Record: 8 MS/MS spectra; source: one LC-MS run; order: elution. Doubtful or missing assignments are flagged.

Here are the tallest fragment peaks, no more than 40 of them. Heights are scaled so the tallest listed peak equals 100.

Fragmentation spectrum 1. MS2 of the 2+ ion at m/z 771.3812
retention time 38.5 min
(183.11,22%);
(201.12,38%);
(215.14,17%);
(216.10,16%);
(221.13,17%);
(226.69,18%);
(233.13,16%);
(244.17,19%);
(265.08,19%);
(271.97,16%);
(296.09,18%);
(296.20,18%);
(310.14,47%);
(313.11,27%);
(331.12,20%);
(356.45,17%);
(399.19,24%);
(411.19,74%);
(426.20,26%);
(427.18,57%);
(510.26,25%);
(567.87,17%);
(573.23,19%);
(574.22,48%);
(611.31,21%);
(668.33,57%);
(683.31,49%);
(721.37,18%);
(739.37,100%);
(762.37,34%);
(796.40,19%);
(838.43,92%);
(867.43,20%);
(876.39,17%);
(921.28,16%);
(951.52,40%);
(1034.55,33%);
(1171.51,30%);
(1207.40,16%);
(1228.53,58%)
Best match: QSDLM[Oxidation]IVAGTVTM[Dioxidation]K (confidence 90%)
Calculated monoisotopic mass: 1540.7477 Da | Bonds covered: 10 of 13 | From protein: NADH-quinone oxidoreductase subunit B (nuoB, Q8KEC2) | Species: Chlorobaculum tepidum | Order not fixed by the main ion series: Q1-S2, L4-M5, M13-K14
Identified fragments:
(183.11,22%) "int TV-H2O";
(201.12,38%) "int TV";
(215.14,17%) "n/a";
(216.10,16%) "b_2";
(221.13,17%) "n/a";
(226.69,18%) "n/a";
(233.13,16%) "n/a";
(244.17,19%) "n/a";
(265.08,19%) "int TM[Dioxidation]";
(271.97,16%) "n/a";
(296.09,18%) "n/a";
(296.20,18%) "n/a";
(310.14,47%) "y_2";
(313.11,27%) "b_3-H2O";
(331.12,20%) "b_3";
(356.45,17%) "n/a";
(399.19,24%) "n/a";
(411.19,74%) "y_3";
(426.20,26%) "b_4-H2O";
(427.18,57%) "b_4-NH3";
(510.26,25%) "y_4";
(567.87,17%) "n/a";
(573.23,19%) "b_5-H2O";
(574.22,48%) "b_5-NH3";
(611.31,21%) "y_5";
(668.33,57%) "y_6";
(683.31,49%) "n/a";
(721.37,18%) "n/a";
(739.37,100%) "y_7";
(762.37,34%) "p-H2O²⁺";
(796.40,19%) "n/a";
(838.43,92%) "y_8";
(867.43,20%) "n/a";
(876.39,17%) "n/a";
(921.28,16%) "n/a";
(951.52,40%) "y_9";
(1034.55,33%) "y_10-CH4SO";
(1171.51,30%) "n/a";
(1207.40,16%) "n/a";
(1228.53,58%) "n/a"

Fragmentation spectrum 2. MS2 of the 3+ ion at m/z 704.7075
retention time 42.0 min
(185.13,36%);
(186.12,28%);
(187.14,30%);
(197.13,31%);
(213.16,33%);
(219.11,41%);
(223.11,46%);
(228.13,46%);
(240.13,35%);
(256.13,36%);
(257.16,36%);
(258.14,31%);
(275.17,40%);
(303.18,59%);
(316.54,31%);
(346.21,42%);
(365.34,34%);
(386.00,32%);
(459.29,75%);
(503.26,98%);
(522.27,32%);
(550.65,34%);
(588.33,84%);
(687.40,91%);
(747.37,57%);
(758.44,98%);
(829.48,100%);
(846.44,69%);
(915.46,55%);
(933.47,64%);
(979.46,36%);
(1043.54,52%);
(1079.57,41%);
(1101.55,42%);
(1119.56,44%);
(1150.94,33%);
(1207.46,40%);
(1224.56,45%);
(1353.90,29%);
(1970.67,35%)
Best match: TKLM[Oxidation]EGAVSVSYAAVELAQK picked at isotope +1 (confidence 99%)
Calculated monoisotopic mass: 2110.0980 Da | Bonds covered: 12 of 19 | From protein: Glutamyl-tRNA reductase (hemA, Q93ST4) | Species: Chlorobaculum tepidum | Order not fixed by the main ion series: T1-A7, Q19-K20
Identified fragments:
(185.13,36%) "int LA";
(186.12,28%) "n/a";
(187.14,30%) "n/a";
(197.13,31%) "n/a";
(213.16,33%) "n/a";
(219.11,41%) "n/a";
(223.11,46%) "n/a";
(228.13,46%) "int GAV";
(240.13,35%) "n/a";
(256.13,36%) "n/a";
(257.16,36%) "y_2-H2O";
(258.14,31%) "y_2-NH3";
(275.17,40%) "y_2";
(303.18,59%) "n/a";
(316.54,31%) "n/a";
(346.21,42%) "y_3";
(365.34,34%) "n/a";
(386.00,32%) "n/a";
(459.29,75%) "y_4";
(503.26,98%) "n/a";
(522.27,32%) "n/a";
(550.65,34%) "n/a";
(588.33,84%) "y_5";
(687.40,91%) "y_6";
(747.37,57%) "b_7";
(758.44,98%) "y_7";
(829.48,100%) "y_8";
(846.44,69%) "b_8";
(915.46,55%) "b_9-H2O";
(933.47,64%) "b_9";
(979.46,36%) "n/a";
(1043.54,52%) "n/a";
(1079.57,41%) "y_10";
(1101.55,42%) "b_11-H2O";
(1119.56,44%) "b_11";
(1150.94,33%) "n/a";
(1207.46,40%) "n/a";
(1224.56,45%) "n/a";
(1353.90,29%) "n/a";
(1970.67,35%) "n/a"

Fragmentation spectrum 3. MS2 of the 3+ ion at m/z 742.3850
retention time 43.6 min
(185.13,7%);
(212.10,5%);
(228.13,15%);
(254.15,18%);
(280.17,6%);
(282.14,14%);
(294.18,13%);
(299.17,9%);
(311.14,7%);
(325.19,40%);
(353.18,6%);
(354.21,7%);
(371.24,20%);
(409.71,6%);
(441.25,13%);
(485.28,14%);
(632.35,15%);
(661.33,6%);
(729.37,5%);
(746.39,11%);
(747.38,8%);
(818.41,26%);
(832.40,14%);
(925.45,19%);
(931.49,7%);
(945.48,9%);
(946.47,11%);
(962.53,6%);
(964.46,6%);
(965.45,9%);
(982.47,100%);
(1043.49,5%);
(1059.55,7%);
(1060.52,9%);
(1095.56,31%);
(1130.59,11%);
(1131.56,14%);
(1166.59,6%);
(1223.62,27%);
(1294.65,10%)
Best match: unidentified

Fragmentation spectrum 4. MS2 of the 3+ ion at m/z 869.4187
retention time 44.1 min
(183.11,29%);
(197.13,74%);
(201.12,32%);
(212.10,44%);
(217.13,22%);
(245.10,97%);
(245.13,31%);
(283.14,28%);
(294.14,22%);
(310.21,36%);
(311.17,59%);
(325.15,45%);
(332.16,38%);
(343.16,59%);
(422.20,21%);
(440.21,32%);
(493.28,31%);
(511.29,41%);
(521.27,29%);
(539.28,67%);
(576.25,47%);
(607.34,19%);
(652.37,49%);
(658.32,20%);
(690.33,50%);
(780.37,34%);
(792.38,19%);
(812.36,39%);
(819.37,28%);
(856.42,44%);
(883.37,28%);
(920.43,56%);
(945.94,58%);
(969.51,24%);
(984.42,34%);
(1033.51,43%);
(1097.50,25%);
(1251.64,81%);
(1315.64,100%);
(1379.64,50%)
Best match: EVNPVIPFSPM[Oxidation]PGGALTANTQM[Dioxidation]MR (confidence 20%) / EVNPVIPFSPM[Oxidation]PGGALTANTQMM[Dioxidation]R (confidence 15%) / EVNPVIPFSP[Oxidation]MPGGALTANTQM[Dioxidation]MR (confidence 5%)
These differ only in where the modification sits.
Identified fragments, assuming the first:
(183.11,29%) "n/a";
(197.13,74%) "n/a";
(201.12,32%) "a_2";
(212.10,44%) "int PGG";
(217.13,22%) "n/a";
(245.10,97%) "n/a";
(245.13,31%) "n/a";
(283.14,28%) "int PGGA";
(294.14,22%) "n/a";
(310.21,36%) "int PVI";
(311.17,59%) "int VNP";
(325.15,45%) "b_3-H2O";
(332.16,38%) "int PFS";
(343.16,59%) "b_3";
(422.20,21%) "b_4-H2O";
(440.21,32%) "b_4";
(493.28,31%) "n/a";
(511.29,41%) "a_5";
(521.27,29%) "b_5-H2O";
(539.28,67%) "b_5";
(576.25,47%) "int PFSPM[Oxidation]";
(607.34,19%) "n/a";
(652.37,49%) "b_6";
(658.32,20%) "n/a";
(690.33,50%) "y_13²⁺";
(780.37,34%) "y_15-CH4SO²⁺";
(792.38,19%) "n/a";
(812.36,39%) "y_15²⁺";
(819.37,28%) "n/a";
(856.42,44%) "n/a";
(883.37,28%) "y_7";
(920.43,56%) "y_17-H2O²⁺";
(945.94,58%) "n/a";
(969.51,24%) "n/a";
(984.42,34%) "y_8";
(1033.51,43%) "n/a";
(1097.50,25%) "y_9";
(1251.64,81%) "n/a";
(1315.64,100%) "n/a";
(1379.64,50%) "y_13"

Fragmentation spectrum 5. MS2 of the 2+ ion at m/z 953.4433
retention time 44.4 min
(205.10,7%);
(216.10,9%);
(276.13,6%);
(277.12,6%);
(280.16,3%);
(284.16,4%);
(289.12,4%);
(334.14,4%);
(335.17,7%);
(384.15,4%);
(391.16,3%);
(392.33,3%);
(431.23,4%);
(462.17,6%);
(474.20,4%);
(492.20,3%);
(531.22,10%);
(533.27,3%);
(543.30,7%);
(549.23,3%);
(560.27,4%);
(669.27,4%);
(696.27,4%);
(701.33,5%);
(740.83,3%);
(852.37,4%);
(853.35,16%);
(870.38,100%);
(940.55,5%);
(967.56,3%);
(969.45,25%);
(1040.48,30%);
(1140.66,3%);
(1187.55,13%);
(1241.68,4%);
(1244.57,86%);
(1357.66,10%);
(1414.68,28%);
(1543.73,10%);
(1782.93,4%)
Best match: TGGFEGIGFAVPSNM[Dioxidation]AYR (confidence 85%)
Calculated monoisotopic mass: 1904.8727 Da | Bonds covered: 9 of 17 | From protein: Serine protease (CT1447, Q8KCH4) | Species: Chlorobaculum tepidum | Order not fixed by the main ion series: T1-G3, P12-R18
Identified fragments:
(205.10,7%) "int GF";
(216.10,9%) "b_3";
(276.13,6%) "int GFA";
(277.12,6%) "int FE";
(280.16,3%) "n/a";
(284.16,4%) "int VPS";
(289.12,4%) "n/a";
(334.14,4%) "int GFE";
(335.17,7%) "n/a";
(384.15,4%) "n/a";
(391.16,3%) "int GGFE";
(392.33,3%) "n/a";
(431.23,4%) "n/a";
(462.17,6%) "int PSNM[Dioxidation]";
(474.20,4%) "b_5-H2O";
(492.20,3%) "b_5";
(531.22,10%) "b_6-H2O";
(533.27,3%) "n/a";
(543.30,7%) "n/a";
(549.23,3%) "b_6";
(560.27,4%) "n/a";
(669.27,4%) "y_5-NH3";
(696.27,4%) "int PSNM[Dioxidation]AY";
(701.33,5%) "b_8-H2O";
(740.83,3%) "n/a";
(852.37,4%) "y_7-H2O";
(853.35,16%) "y_7-NH3";
(870.38,100%) "y_7";
(940.55,5%) "n/a";
(967.56,3%) "n/a";
(969.45,25%) "y_8";
(1040.48,30%) "y_9";
(1140.66,3%) "n/a";
(1187.55,13%) "y_10";
(1241.68,4%) "n/a";
(1244.57,86%) "y_11";
(1357.66,10%) "y_12";
(1414.68,28%) "y_13";
(1543.73,10%) "y_14";
(1782.93,4%) "n/a"

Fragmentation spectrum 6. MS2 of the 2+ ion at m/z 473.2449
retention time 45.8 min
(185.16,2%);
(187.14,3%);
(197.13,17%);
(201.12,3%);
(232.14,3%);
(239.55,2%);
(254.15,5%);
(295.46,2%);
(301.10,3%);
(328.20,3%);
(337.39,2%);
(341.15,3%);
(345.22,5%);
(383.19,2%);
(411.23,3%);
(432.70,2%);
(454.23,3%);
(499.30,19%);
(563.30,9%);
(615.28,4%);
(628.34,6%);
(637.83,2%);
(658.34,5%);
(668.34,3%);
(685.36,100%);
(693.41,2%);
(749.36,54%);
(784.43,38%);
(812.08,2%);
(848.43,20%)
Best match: PVGEAM[Oxidation]LGR (confidence 99%)
Calculated monoisotopic mass: 944.4750 Da | Bonds covered: 7 of 8 | From protein: ATP synthase subunit alpha (atpA, Q8KAW8) | Species: Chlorobaculum tepidum | Termini: one end was not made by the enzyme | Order not fixed by the main ion series: G8-R9
Identified fragments:
(185.16,2%) "n/a";
(187.14,3%) "n/a";
(197.13,17%) "b_2";
(201.12,3%) "n/a";
(232.14,3%) "y_2";
(239.55,2%) "n/a";
(254.15,5%) "b_3";
(295.46,2%) "n/a";
(301.10,3%) "n/a";
(328.20,3%) "y_3-NH3";
(337.39,2%) "n/a";
(341.15,3%) "n/a";
(345.22,5%) "y_3";
(383.19,2%) "b_4";
(411.23,3%) "n/a";
(432.70,2%) "n/a";
(454.23,3%) "b_5";
(499.30,19%) "y_5-CH4SO";
(563.30,9%) "y_5";
(615.28,4%) "n/a";
(628.34,6%) "y_6-CH4SO";
(637.83,2%) "n/a";
(658.34,5%) "n/a";
(668.34,3%) "n/a";
(685.36,100%) "y_7-CH4SO";
(693.41,2%) "n/a";
(749.36,54%) "y_7";
(784.43,38%) "y_8-CH4SO";
(812.08,2%) "n/a";
(848.43,20%) "y_8"

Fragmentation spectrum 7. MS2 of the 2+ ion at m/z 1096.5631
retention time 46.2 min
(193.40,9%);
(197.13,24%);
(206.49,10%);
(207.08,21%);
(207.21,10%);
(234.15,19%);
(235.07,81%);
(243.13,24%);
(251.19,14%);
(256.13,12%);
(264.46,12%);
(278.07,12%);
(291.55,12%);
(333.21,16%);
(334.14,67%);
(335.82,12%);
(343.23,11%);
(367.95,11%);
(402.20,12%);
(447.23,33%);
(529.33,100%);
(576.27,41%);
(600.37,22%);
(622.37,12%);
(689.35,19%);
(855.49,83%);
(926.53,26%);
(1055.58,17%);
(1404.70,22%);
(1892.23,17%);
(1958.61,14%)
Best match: M[Dioxidation]AVIELVDYAEAPSAAPVVSK (confidence 90%)
Calculated monoisotopic mass: 2191.1082 Da | Bonds covered: 13 of 20 | From protein: Large ribosomal subunit protein bL17 (rplQ, Q8KAJ9) | Species: Chlorobaculum tepidum | Order not fixed by the main ion series: M1-A2, D8-A10, P13-A15, P17-V18, S20-K21
Identified fragments:
(193.40,9%) "n/a";
(197.13,24%) "int PV";
(206.49,10%) "n/a";
(207.08,21%) "a_2";
(207.21,10%) "n/a";
(234.15,19%) "y_2";
(235.07,81%) "b_2";
(243.13,24%) "int IE";
(251.19,14%) "n/a";
(256.13,12%) "n/a";
(264.46,12%) "n/a";
(278.07,12%) "n/a";
(291.55,12%) "n/a";
(333.21,16%) "y_3";
(334.14,67%) "b_3";
(335.82,12%) "n/a";
(343.23,11%) "n/a";
(367.95,11%) "n/a";
(402.20,12%) "n/a";
(447.23,33%) "b_4";
(529.33,100%) "y_5";
(576.27,41%) "b_5";
(600.37,22%) "y_6";
(622.37,12%) "n/a";
(689.35,19%) "b_6";
(855.49,83%) "y_9";
(926.53,26%) "y_10";
(1055.58,17%) "y_11";
(1404.70,22%) "y_14";
(1892.23,17%) "n/a";
(1958.61,14%) "n/a"

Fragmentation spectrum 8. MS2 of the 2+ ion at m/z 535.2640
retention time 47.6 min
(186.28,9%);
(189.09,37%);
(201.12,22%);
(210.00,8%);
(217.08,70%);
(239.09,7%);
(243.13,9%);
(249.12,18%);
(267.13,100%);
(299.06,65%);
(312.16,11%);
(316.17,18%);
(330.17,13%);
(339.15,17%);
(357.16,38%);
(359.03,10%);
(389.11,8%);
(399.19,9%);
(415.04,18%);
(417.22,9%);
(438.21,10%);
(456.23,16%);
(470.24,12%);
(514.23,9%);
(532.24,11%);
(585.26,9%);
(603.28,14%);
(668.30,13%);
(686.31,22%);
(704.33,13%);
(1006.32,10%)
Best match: SELW[Oxidation]ATVTF (confidence 90%)
Calculated monoisotopic mass: 1068.5128 Da | Bonds covered: 5 of 8 | From protein: Uncharacterized protein (CT1804, Q8KBI3) | Species: Chlorobaculum tepidum | Order not fixed by the main ion series: S1-E2, T6-V7, T8-F9
Identified fragments:
(186.28,9%) "n/a";
(189.09,37%) "a_2";
(201.12,22%) "int TV";
(210.00,8%) "n/a";
(217.08,70%) "b_2";
(239.09,7%) "n/a";
(243.13,9%) "int EL";
(249.12,18%) "y_2-H2O";
(267.13,100%) "y_2";
(299.06,65%) "n/a";
(312.16,11%) "b_3-H2O";
(316.17,18%) "int LW[Oxidation]";
(330.17,13%) "b_3";
(339.15,17%) "n/a";
(357.16,38%) "n/a";
(359.03,10%) "n/a";
(389.11,8%) "n/a";
(399.19,9%) "n/a";
(415.04,18%) "n/a";
(417.22,9%) "n/a";
(438.21,10%) "n/a";
(456.23,16%) "n/a";
(470.24,12%) "n/a";
(514.23,9%) "b_4-H2O";
(532.24,11%) "b_4";
(585.26,9%) "b_5-H2O";
(603.28,14%) "b_5";
(668.30,13%) "n/a";
(686.31,22%) "b_6-H2O";
(704.33,13%) "n/a";
(1006.32,10%) "n/a"

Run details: The material is from Chlorobaculum tepidum TLS. Conditions of this sample: material: extracellular sulfur globules; time: 20 hours post incubation. Protease used: trypsin. Fragmentation method: HCD.